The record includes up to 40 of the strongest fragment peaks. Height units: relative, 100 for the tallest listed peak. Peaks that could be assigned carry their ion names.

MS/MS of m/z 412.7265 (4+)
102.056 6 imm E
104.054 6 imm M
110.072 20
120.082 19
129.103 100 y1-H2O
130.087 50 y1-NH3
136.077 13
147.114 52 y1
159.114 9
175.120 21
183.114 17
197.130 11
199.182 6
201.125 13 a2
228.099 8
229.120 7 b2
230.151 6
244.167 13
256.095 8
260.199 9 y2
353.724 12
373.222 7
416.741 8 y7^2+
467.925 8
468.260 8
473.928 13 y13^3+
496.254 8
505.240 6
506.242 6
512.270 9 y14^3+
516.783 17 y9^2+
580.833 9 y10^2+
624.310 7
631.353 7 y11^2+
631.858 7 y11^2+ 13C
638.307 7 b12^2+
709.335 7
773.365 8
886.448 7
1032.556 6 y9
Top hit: LDGTTKAEDRGMLLK
Match confidence: 0.99
Theoretical neutral mass: 1646.8662 Da; Error: +6.5 ppm; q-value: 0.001; Species: Homo sapiens; Observed mass: 1646.877 Da; Order not fixed by the main ion series: G3-T4, A7-E8, D9-M12

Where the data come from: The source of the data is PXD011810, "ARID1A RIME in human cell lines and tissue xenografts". Derived from Homo sapiens. Sample conditions: treatment: BRG1 immunoprecipitation; extract: chromatin-bound proteins (RIME); method: Q Exactive HF, data-dependent MS2, label-free. The peptides come from proteins digested with trypsin. Frag. method: HCD.